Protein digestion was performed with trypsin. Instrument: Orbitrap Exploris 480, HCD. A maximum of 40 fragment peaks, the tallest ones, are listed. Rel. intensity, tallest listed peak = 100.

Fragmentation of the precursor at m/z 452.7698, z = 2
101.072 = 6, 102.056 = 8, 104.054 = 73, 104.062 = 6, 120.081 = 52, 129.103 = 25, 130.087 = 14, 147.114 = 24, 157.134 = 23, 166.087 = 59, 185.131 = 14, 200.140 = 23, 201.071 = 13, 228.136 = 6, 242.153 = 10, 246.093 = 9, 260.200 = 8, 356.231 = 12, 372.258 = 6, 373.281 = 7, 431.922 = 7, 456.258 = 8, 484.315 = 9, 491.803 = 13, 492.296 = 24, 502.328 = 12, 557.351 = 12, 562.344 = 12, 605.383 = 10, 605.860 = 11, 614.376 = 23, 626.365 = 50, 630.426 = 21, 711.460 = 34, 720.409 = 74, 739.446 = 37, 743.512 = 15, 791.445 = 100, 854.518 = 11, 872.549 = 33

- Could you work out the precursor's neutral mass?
  It is 903.525 Da, since (m/z − 1.00728) × 2 gives that value.

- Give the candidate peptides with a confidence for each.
    LAEVGRLF (prob. 98%)

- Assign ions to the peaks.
  166.09 y1+ | 492.30 y4+ | 720.41 y6+ | 791.45 y7+ | 185.13 b2+ | 626.37 b6+ | 739.45 b7+ | 157.13 a2+ | 711.46 a7+ | 102.06 Imm-E | 120.08 Imm-F

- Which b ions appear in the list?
  b2, b6 and b7.

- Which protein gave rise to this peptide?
  Long-chain acyl-CoA synthetase (SAMN02745219_00613, A0A1M6CA25, Desulfofundulus thermosubterraneus), residues 7 to 14.

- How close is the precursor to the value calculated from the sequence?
  Referenced to the computed m/z of 452.7662, the error is +8.0 ppm.

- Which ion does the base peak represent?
  mz=791.445; ion=y7+; description=the last 7 residues (AEVGRLF), charge 1+